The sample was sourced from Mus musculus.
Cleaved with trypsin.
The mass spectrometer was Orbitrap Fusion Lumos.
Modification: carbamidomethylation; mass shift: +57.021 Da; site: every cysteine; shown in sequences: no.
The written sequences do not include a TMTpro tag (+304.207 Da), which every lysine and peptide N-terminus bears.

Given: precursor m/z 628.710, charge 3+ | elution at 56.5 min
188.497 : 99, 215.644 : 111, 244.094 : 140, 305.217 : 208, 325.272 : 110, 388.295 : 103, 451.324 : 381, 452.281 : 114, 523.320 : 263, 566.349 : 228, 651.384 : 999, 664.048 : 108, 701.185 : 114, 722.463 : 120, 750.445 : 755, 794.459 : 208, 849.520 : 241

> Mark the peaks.
651.384 = b(3) | 750.445 = b(4) | 451.324 = y(1) | 523.320 = b(2) | 849.520 = b(5) | 566.349 = y(2) | 794.459 = y(4) | 305.217 = intact tag | 244.094 = internal QD | 452.281 = b(1)

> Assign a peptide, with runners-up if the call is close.
#1 FAQVVLQDLDK (99%)

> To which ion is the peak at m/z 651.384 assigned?
The ion observed at m/z 651.384 is b(3). It represents the first 3 residues (FAQ), charge 1+.

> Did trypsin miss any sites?
Zero missed sites.

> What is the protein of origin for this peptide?
Heat shock 70 kDa protein 14 (Hspa14, Q99M31), residues 458 to 468.